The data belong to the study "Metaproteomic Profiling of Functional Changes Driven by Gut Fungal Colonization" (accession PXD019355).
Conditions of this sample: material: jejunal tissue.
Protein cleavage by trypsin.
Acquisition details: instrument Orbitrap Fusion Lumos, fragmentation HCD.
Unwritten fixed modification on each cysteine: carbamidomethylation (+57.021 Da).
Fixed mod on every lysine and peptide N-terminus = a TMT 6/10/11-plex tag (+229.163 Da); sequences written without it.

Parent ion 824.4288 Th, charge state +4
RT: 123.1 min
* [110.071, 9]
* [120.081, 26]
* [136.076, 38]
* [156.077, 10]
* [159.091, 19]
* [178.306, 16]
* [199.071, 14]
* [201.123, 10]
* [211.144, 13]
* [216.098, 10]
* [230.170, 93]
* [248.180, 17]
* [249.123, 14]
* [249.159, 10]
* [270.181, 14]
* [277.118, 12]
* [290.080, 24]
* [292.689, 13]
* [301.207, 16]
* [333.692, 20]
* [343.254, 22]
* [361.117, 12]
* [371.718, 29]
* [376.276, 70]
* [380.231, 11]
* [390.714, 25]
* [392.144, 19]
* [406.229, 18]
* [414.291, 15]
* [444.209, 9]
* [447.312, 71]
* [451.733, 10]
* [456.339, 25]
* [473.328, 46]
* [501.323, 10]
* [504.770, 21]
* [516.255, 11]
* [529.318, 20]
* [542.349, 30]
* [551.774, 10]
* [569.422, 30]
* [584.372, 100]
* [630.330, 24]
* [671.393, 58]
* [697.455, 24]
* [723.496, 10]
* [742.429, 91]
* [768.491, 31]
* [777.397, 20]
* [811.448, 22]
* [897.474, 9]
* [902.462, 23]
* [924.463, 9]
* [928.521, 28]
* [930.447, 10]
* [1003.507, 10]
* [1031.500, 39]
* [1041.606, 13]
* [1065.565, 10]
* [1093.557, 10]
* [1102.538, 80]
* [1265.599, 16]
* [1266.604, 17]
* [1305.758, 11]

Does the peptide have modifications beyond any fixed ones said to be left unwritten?
Negative.

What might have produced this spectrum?
ALQEACEAYLVGLFEDTNLCAIHAK (very high, 99%)

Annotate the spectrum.
y1 376.28, y2 447.31, y3 584.37, y3^2 292.69, y4 697.46, y5 768.49, y6 928.52, y7 1041.61, b1 301.21, b2 414.29, b3 542.35, b4 671.39, b5 742.43, b6 902.46, b7 1031.50, b8 1102.54, b9 1265.60, a7 1003.51, int(TN) 216.10, int(FE-CO) 249.12, int(LVG) 270.18, int(FE) 277.12, int(CE) 290.08, int(EAC) 361.12, int(FED) 392.14, int(DTNL) 444.21, immonium H 110.07, immonium F 120.08, immonium Y 136.08, whole tag 230.17, b9 M+1 1266.60